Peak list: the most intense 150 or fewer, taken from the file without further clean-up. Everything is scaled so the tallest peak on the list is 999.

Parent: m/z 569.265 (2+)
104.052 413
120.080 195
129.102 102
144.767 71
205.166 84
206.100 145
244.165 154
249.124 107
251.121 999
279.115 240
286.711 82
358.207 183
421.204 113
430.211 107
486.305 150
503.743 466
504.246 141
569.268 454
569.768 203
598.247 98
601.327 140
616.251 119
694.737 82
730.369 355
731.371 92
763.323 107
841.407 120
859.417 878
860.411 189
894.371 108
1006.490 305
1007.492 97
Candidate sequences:
- MFEEDKNPK, probability 99%
Molecular formula: C49H76N12O17S; Bonds covered: 7 of 8; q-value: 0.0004; Protein's organism: Eubacterium maltosivorans
Annotated peaks: 251.121 a2; 859.417 y7; 503.743 y8++; 569.268 precursor++; 104.052 imm M; 730.369 y6; 1006.490 y8; 279.115 b2; 569.768 precursor++ isotope; 120.080 imm F; 358.207 y3; 244.165 y2; 486.305 y4; 504.246 y8++ isotope; 601.327 y5; 841.407 y7-H2O; 421.204 y7-H2O++; 894.371 b7; 430.211 y7++; 129.102 y1-H2O; 1007.492 y8 isotope; 731.371 y6 isotope

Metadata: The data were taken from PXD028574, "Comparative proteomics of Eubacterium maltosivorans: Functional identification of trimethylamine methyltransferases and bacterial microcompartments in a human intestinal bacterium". This sample is of Eubacterium maltosivorans origin. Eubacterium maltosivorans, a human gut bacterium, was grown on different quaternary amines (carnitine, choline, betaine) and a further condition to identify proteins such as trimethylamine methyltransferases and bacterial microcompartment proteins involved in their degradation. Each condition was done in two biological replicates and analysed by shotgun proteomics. The peptides result from digestion with trypsin. The mass spectrometer used was Orbitrap Exploris 480, with HCD as the fragmentation method.